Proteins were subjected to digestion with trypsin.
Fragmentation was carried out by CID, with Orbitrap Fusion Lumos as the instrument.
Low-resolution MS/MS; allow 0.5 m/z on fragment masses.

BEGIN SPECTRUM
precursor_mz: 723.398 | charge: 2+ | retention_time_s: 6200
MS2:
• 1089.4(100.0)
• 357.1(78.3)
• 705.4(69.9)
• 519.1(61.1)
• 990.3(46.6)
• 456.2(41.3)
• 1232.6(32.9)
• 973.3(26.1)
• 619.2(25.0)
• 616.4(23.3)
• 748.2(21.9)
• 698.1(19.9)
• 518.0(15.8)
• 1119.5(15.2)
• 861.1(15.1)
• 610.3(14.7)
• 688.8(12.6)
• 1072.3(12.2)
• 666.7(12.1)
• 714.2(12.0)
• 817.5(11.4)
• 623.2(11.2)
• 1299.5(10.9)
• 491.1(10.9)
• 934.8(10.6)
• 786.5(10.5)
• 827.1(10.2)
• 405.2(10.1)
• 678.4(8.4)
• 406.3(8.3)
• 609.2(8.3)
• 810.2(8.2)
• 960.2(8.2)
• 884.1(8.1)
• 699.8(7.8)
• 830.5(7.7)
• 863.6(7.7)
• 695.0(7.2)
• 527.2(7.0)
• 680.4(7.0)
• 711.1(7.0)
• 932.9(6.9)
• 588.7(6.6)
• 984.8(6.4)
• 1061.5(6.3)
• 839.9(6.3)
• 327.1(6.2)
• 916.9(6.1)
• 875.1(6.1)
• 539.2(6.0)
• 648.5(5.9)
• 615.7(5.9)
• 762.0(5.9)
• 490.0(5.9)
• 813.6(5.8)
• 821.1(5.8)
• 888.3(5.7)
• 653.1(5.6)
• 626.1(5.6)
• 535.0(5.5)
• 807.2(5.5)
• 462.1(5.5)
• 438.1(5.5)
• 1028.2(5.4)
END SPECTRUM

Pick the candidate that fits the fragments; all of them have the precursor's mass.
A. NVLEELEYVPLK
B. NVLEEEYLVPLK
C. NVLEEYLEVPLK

Answer: A (NVLEELEYVPLK).

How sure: confident, 99%
Peak labels: 327.1 (b3), 357.1 (y3), 456.2 (y4), 619.2 (y5), 666.7 (y11²⁺), 698.1 (b6), 714.2 (precursor-H2O²⁺), 748.2 (y6), 810.2 (b7-NH3), 827.1 (b7), 973.3 (b8-NH3 or y8-NH3), 990.3 (y8), 1061.5 (a9), 1072.3 (b9-NH3), 1089.4 (b9), 1119.5 (y9), 1232.6 (y10), 1299.5 (b11)